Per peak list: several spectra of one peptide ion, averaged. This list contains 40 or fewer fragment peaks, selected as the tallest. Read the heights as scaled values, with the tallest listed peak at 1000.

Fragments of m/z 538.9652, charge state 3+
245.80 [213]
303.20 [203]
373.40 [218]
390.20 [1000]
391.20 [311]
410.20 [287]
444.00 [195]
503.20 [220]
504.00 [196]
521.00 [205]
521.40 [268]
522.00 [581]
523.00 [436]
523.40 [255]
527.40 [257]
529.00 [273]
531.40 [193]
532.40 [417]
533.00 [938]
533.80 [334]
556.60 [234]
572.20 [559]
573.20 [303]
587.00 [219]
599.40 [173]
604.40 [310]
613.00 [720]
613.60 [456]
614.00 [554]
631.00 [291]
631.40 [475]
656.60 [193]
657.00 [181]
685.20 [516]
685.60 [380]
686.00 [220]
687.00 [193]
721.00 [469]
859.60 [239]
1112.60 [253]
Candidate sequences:
#1 AGLLSVSQLDQISQR (prob. 99%)
Mods: none | Calculated monoisotopic mass: 1613.8737 Da | Bonds covered: 7 of 14
Peak labels:
- 390.20: y3
- 533.00: precursor-H2O³⁺
- 631.40: y5
- 721.00: b14²⁺
- 613.60: b12²⁺
- 391.20: y3 iso1
- 604.40: b12-H2O²⁺
- 631.00: y11²⁺
- 529.00: y9-H2O²⁺
- 523.40: b6-H2O
- 1112.60: b11
- 859.60: y7
- 503.20: y4
- 303.20: y2
- 657.00: b13²⁺

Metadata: Sample organism: Danio rerio. MS2 fragmentation method: CID. Fragments were measured at unit resolution, so match them within 0.5 m/z.